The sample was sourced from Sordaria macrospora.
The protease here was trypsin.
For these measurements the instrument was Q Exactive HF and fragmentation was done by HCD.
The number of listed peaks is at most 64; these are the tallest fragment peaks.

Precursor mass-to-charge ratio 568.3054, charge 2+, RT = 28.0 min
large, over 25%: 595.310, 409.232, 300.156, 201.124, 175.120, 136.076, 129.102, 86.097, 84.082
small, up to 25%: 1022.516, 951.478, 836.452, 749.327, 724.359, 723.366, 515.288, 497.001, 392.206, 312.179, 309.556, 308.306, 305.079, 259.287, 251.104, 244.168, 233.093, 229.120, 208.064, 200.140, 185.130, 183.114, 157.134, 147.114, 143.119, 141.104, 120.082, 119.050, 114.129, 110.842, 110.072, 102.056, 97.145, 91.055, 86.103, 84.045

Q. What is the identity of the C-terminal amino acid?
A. R, that is, arginine.

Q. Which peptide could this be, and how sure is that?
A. LADIQWPHR, probability 0.99

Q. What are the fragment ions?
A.
ion	m/z
imm Q-NH3	84.045
imm L/I	86.097
imm H	110.072
a2	157.134
y1	175.120
b2	185.130
int DI-CO	201.124
int DI	229.120
b3	300.156
y2	312.179
y3-NH3	392.206
y3	409.232
y4	595.310
y5	723.366
y6	836.452
y7	951.478
y8	1022.516

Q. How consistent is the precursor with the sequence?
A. Error in ppm: +2.5 (calculated m/z 568.3040).

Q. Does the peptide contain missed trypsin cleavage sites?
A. No, none.

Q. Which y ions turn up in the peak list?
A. y1, y2, y3, y4, y5, y6, y7 and y8.

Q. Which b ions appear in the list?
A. b2 and b3.